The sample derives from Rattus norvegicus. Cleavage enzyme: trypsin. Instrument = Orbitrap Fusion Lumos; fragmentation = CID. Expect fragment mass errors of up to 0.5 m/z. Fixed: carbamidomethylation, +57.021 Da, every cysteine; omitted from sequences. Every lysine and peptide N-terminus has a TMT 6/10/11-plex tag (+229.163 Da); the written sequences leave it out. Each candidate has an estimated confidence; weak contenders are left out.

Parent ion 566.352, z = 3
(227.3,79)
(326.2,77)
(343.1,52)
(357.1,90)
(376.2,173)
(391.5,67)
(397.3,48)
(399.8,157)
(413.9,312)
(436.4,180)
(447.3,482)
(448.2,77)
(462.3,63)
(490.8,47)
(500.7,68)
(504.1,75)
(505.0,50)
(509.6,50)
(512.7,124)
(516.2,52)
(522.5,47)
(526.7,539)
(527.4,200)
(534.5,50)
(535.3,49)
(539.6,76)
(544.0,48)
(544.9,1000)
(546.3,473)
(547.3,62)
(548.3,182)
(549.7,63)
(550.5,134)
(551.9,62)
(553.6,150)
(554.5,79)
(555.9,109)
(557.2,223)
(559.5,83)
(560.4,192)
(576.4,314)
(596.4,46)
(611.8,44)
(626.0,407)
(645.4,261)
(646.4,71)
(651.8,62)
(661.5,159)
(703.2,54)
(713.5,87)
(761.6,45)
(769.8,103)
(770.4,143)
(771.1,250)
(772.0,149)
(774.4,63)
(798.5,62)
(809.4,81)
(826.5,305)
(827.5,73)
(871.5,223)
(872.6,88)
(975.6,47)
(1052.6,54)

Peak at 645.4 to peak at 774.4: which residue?
The separation is 129.0, consistent with glutamate (E) at residue mass 129.0.

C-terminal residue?
K = lysine.

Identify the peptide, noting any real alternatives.
ARGQALPEVVAK, 99%

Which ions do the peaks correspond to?
- y1, 376.2
- y2, 447.3
- y3, 546.3
- y4, 645.4
- y5, 774.4
- y6, 871.5
- y6^2, 436.4
- b5, 713.5
- b5^2, 357.1
- b6, 826.5
- b6^2, 413.9
- b7^2, 462.3
- b8, 1052.6
- b8^2, 526.7
- b9^2, 576.4
- b10^2, 626.0
- b11^2, 661.5
- b6-NH3, 809.4
- parent-H2O^3, 560.4
- y2 M+1, 448.2
- y3 M+1, 547.3
- y4 M+1, 646.4
- b6 M+1, 827.5
- y6 M+1, 872.6

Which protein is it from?
Cytosolic 10-formyltetrahydrofolate dehydrogenase (Aldh1l1, P28037), residues 61 to 72 (other genes whose proteins hold it: 1).

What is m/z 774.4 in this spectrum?
That's y5 at m/z 774.4, in other words the last 5 residues (EVVAK), charge 1+.

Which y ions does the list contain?
y1, y2, y3, y4, y5 and y6.